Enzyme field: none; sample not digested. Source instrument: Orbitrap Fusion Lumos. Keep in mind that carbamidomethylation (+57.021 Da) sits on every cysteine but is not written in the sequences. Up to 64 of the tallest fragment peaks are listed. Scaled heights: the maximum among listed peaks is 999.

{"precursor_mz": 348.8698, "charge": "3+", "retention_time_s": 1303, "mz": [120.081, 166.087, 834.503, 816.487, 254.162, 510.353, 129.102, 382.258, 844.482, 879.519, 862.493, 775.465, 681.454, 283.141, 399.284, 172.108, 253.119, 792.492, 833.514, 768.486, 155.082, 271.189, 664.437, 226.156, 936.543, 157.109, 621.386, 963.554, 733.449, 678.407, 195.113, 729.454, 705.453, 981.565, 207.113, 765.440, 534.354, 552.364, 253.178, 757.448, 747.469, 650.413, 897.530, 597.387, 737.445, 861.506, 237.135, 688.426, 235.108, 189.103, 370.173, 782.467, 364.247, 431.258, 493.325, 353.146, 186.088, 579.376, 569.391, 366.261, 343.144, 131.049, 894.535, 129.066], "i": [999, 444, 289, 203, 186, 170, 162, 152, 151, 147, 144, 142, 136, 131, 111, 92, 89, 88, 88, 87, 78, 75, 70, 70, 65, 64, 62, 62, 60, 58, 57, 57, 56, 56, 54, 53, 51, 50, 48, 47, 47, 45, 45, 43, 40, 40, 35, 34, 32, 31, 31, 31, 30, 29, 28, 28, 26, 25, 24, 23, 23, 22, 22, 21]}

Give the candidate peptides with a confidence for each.
RPKKPGQSF (prob. 99%)

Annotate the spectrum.
120.081,imm(F)
166.087,y1
254.162,b2
510.353,b4
382.258,b3
879.519,b8
862.493,b8-NH3
775.465,b7-NH3
283.141,int. PGQ
253.119,y2
792.492,b7
155.082,int. PG
226.156,int. PK
861.506,b8-H2O
237.135,b2-NH3
235.108,y2-H2O
370.173,int. PGQS
364.247,b3-H2O
431.258,b8-H2O++
493.325,b4-NH3
186.088,int. GQ

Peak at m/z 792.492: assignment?
m/z: 792.492 | Ion: b7 | Description: the first 7 residues (RPKKPGQ), charge 1+

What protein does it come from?
U2 snRNP-associated SURP motif-containing protein (U2SURP, O15042, Homo sapiens), residues 863 to 871.

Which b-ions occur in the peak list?
b2, b3, b4, b7 and b8.